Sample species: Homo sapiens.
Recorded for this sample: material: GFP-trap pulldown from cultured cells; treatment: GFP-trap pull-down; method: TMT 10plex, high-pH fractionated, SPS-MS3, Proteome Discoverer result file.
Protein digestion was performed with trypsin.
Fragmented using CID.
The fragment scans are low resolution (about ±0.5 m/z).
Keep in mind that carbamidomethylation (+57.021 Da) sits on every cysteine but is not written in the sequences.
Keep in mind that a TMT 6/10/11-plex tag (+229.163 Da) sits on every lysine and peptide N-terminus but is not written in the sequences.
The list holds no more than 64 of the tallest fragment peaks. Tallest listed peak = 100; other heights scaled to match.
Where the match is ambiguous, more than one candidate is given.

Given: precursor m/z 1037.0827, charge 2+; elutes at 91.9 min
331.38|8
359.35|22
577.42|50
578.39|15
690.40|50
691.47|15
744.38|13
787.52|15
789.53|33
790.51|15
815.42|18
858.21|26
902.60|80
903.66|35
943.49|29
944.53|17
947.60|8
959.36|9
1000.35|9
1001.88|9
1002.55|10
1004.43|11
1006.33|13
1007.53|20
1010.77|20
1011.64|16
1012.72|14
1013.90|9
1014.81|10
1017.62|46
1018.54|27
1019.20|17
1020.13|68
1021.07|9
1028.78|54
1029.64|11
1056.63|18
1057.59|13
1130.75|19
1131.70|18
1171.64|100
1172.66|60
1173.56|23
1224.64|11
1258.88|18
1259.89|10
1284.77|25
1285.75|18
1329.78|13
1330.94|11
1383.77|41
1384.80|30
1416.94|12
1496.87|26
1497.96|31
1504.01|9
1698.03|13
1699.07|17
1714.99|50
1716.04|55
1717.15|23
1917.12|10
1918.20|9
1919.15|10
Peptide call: EPNSSAQIDIVISNK
Certainty: 99%
Mods: only the fixed ones; Formula: C84[13C]8H155N21[15N]2O30; Calculated monoisotopic mass: 2072.1519 Da; Intensity explained: 69%; Backbone bonds with an ion: 11 of 14; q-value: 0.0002; Protein's organism: Homo sapiens; Observed mass: 2072.151 Da; Stretches of unproven order: P2-N3, S13-K15
Assigned peaks: 331.38: a1+ | 359.35: b1+ or y1-NH3+ | 577.42: y3+ | 578.39: y3+ 13C | 690.40: y4+ | 691.47: y4+ 13C | 744.38: b5+ | 787.52: a6+ | 789.53: y5+ | 790.51: y5+ 13C | 815.42: b6+ | 858.21: y14++ | 902.60: y6+ | 903.66: y6+ 13C | 943.49: b7+ | 944.53: b7+ 13C | 1017.62: y7+ | 1018.54: y7+ 13C | 1056.63: b8+ | 1057.59: b8+ 13C | 1130.75: y8+ | 1171.64: b9+ | 1172.66: b9+ 13C | 1258.88: y9+ | 1259.89: y9+ 13C | 1284.77: b10+ | 1285.75: b10+ 13C | 1329.78: y10+ | 1330.94: y10+ 13C | 1383.77: b11+ | 1384.80: b11+ 13C | 1416.94: y11+ | 1496.87: b12+ | 1504.01: y12+ | 1698.03: b14+ or y14-NH3+ | 1714.99: y14+ | 1716.04: y14+ 13C